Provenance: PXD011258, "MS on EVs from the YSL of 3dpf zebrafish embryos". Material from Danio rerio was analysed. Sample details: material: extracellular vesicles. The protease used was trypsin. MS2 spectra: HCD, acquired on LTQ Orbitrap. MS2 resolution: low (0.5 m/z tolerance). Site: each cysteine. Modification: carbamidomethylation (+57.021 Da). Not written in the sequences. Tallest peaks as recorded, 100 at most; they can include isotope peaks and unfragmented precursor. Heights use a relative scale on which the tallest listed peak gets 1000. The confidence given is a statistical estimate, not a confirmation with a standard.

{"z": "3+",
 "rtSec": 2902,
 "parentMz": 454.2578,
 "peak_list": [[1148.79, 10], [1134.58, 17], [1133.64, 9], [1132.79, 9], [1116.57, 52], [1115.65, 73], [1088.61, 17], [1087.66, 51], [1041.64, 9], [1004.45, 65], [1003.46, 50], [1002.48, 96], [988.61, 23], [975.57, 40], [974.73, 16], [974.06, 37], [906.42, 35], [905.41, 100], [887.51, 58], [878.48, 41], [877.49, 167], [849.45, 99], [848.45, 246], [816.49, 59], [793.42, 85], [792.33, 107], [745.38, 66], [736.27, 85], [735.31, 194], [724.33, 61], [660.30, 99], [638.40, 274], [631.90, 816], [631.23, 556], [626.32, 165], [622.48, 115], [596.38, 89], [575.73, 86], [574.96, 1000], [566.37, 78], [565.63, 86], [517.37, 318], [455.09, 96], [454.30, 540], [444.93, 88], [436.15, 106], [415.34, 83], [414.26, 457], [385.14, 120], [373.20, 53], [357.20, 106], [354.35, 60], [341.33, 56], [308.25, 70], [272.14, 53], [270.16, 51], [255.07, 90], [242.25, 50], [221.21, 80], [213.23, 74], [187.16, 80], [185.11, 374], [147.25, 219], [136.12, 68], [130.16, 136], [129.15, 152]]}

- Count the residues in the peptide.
  13 residues in total.

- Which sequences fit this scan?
  VLDRPGPPDGPLK
Confidence: 99%

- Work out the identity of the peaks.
  y1	147.25
y3	357.20
y4	414.26
y6	626.32
y9	877.49
y10²⁺	517.37
y11²⁺	574.96
y12²⁺	631.23
b2	213.23
b6	638.40
b7	735.31
b10	1004.45
y1-H2O	129.15
y2-H2O	242.25
y12-H2O²⁺	622.48
a2	185.11
y4+i	415.34
b7+i	736.27
y9+i	878.48

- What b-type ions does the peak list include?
  b2, b6, b7 and b10.

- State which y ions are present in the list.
  y1, y3, y4, y6, y9, y10, y11 and y12.

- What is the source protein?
  Titin isoform X1 (ttn.2, A0AC58GHF7), residues 23496 to 23508.

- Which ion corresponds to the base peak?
  m/z 574.96 corresponds to y11²⁺, i.e. the last 11 residues (DRPGPPDGPLK), charge 2+.